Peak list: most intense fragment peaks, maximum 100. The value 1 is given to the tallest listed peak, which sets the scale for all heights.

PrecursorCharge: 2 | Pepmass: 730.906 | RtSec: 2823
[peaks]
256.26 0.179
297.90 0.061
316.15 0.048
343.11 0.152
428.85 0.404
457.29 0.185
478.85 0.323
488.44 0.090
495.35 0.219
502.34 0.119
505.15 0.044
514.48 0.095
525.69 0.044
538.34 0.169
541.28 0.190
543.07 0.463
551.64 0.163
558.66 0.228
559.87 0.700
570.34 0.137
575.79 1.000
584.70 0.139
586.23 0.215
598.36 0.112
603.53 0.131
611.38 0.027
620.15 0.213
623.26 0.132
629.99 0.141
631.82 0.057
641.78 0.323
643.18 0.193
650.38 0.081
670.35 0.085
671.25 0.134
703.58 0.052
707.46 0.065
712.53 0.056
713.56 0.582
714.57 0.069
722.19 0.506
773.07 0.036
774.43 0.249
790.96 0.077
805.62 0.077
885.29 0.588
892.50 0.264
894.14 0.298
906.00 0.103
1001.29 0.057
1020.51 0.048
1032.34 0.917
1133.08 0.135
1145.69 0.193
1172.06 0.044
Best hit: AMLLFTNPIDVAR
Certainty: almost certain
Other contenders: -
Calculated monoisotopic mass: 1459.7857 Da | Matched intensity: 27% | Bond coverage: 6 of 12 | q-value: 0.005 | Organism: Trichococcus patagoniensis | Neutral mass: 1459.797 Da
Identified fragments: [(297.90, "b3-H2O"), (316.15, "b3"), (428.85, "b4"), (629.99, "y11(2+)"), (670.35, "y6"), (722.19, "precursor-H2O(2+)"), (773.07, "b7-H2O"), (885.29, "y8"), (1001.29, "b9"), (1032.34, "y9"), (1145.69, "y10")]

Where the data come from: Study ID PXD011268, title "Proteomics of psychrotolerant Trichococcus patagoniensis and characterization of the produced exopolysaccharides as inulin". This one is from Trichococcus patagoniensis. Experimental condition: strain: DSM 18806T; material: cells; treatment: growth at 30 °C; extract: French press lysate, in-gel tryptic digest; fraction: gel slice d. Proteins were cut into peptides with trypsin. Spectra from LTQ Orbitrap, fragmentation method CID. MS2 resolution: low (0.5 m/z tolerance).